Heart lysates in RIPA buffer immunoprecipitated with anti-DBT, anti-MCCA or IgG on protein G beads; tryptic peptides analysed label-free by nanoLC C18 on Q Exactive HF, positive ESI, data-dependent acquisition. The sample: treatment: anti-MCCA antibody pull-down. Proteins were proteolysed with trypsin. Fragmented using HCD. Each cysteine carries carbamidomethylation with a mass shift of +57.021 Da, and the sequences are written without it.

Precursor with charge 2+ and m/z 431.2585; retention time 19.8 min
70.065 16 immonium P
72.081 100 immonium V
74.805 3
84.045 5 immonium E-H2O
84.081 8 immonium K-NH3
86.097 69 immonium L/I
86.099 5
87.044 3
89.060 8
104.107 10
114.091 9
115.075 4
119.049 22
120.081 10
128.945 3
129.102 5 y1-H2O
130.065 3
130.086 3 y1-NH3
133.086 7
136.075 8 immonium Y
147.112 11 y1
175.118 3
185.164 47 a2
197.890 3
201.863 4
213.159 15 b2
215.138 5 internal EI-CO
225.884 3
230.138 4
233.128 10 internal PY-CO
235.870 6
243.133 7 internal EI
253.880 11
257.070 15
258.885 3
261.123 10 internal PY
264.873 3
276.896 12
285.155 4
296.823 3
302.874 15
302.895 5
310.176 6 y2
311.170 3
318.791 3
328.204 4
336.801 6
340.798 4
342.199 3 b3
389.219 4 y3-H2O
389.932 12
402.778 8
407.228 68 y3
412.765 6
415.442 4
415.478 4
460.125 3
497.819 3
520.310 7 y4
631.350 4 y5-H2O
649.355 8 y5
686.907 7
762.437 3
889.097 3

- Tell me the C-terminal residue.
  Lysine [K].

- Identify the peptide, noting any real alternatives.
  IVEIPYK [very strong, 98%]

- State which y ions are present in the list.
  y1, y2, y3, y4 and y5.